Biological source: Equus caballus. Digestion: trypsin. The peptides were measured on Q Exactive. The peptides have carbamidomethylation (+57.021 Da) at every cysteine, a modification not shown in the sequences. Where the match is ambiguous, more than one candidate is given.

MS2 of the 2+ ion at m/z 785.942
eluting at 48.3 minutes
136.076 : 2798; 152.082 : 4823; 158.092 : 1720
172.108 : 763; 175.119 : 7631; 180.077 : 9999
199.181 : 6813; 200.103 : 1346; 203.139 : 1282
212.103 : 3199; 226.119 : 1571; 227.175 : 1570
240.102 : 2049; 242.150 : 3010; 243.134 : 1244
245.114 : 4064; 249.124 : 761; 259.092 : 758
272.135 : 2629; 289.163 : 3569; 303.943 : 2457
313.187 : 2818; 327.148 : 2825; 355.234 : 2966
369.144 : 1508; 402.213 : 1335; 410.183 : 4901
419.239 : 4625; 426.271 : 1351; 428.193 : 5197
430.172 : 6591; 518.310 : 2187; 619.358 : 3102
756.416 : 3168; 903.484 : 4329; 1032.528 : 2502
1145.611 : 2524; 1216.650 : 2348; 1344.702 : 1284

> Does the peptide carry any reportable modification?
None.

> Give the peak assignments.
175.119  y1 +R
419.239  y3 +PF
518.310  y4 +V
619.358  y5 +T
756.416  y6 +H
903.484  y7 +F
1032.528  y8 +E
1145.611  y9 +L
1216.650  y10 +A
1344.702  y11 +Q
227.175  b2 +IL
355.234  b3 +Q
426.271  b4 +A
158.092  y1-NH3
402.213  y3-NH3
199.181  a2
172.108  int QA-CO
200.103  int QA
242.150  int LQ
243.134  int LE
313.187  int LQA

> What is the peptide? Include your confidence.
#1 ILQALEFHTVPFR: secure